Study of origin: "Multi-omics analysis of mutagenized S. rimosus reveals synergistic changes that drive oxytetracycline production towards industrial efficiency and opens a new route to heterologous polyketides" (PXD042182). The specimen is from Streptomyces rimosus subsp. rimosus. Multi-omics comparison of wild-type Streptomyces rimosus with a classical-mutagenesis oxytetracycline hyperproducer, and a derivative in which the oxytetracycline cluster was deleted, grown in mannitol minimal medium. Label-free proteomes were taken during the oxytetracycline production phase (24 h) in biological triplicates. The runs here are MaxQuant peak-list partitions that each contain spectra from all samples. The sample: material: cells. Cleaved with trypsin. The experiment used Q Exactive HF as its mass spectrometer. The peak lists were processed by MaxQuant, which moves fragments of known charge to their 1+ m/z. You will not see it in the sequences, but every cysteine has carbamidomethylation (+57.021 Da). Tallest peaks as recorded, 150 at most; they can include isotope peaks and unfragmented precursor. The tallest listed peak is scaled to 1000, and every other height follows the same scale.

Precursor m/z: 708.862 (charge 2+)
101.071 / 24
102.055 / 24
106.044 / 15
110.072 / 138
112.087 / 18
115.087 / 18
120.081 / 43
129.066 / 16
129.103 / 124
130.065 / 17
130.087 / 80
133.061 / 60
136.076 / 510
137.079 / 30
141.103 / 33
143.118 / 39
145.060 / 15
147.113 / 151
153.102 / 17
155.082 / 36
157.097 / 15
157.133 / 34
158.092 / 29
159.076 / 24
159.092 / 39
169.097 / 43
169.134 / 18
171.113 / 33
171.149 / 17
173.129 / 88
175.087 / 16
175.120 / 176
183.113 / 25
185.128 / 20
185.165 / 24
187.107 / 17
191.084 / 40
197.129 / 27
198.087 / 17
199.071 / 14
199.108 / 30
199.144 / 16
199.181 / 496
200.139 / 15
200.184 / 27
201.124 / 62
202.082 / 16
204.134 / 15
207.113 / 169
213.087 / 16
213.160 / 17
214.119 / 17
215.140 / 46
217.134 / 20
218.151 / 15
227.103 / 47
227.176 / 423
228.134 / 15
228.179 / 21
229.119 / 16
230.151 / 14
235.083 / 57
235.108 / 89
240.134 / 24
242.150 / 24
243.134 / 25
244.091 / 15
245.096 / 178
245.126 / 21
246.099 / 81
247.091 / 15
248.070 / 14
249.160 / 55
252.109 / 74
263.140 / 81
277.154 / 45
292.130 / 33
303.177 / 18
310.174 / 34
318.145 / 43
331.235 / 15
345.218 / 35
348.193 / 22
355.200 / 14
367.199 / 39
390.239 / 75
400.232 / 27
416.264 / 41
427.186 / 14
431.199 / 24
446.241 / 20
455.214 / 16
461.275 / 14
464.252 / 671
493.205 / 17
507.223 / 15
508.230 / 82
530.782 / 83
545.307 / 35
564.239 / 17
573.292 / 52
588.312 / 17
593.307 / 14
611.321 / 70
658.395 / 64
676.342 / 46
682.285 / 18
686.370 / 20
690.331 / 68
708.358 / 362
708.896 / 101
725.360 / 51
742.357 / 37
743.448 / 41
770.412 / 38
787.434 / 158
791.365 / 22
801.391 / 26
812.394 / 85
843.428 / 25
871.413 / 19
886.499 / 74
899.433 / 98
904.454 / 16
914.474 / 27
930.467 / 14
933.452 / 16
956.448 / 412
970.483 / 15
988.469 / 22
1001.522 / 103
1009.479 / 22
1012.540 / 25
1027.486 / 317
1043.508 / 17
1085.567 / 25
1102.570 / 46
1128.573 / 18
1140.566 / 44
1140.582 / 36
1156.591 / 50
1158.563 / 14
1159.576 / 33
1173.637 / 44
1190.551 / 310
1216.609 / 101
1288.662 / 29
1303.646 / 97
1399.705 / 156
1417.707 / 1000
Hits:
1) ILYAGSSNFPGYK | confident
Modifications: none
Formula: C67H97N15O19
Explained intensity: 46%
Protein's organism: Streptomyces rimosus
Observed mass: 1415.709 Da
Peaks accounted for: 101.071 = AG-CO internal, 120.081 = immonium F, 129.066 = AG internal, 129.103 = y1-H2O, 130.087 = y1-NH3, 136.076 = immonium Y, 137.079 = immonium Y isotope, 145.060 = GS internal, 147.113 = y1, 155.082 = PG internal, 199.181 = a2, 200.184 = a2 isotope, 202.082 = SN internal, 207.113 = YA-CO internal, 217.134 = FP-CO internal, 227.176 = b2, 228.179 = b2 isotope, 235.108 = YA internal, 245.126 = FP internal, 249.160 = LY-CO internal, 277.154 = LY internal, 292.130 = YAG internal, 310.174 = y2, 318.145 = PGY internal, 348.193 = LYA internal, 367.199 = y3, 390.239 = b3, 446.241 = y4-H2O, 461.275 = b4, 464.252 = y4, 611.321 = y5, 725.360 = y6, 812.394 = y7, 899.433 = y8, 956.448 = y9, 1009.479 = y10-H2O, 1027.486 = y10, 1190.551 = y11